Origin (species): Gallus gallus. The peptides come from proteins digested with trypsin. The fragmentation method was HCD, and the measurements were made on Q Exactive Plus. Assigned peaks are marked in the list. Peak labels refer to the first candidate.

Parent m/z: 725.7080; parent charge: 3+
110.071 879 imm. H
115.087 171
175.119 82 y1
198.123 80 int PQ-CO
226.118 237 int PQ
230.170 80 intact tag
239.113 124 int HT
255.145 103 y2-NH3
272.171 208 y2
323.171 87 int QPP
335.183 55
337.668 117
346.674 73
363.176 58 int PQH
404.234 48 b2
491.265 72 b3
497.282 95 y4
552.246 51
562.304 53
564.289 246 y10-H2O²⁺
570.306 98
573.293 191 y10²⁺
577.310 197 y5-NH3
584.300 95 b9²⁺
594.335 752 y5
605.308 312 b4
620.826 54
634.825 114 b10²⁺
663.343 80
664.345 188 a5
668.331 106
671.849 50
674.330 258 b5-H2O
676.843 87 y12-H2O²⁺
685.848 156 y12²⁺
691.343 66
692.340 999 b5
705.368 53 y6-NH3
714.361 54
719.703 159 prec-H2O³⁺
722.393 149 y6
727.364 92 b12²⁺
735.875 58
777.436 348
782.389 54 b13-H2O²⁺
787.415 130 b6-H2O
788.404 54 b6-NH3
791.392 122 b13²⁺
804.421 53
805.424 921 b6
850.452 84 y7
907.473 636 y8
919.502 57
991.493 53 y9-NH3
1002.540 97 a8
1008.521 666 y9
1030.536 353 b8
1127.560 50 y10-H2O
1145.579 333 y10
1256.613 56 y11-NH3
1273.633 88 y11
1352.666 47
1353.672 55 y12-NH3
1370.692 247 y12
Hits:
* (tmt)-SSSNSLPQHTGQQPPQPR [99%]
Theoretical neutral mass: 2174.1031 Da | Error: -0.4 ppm | Bonds covered: 15 of 17 | Order not shown by the fragments: S1-S2, P15-Q16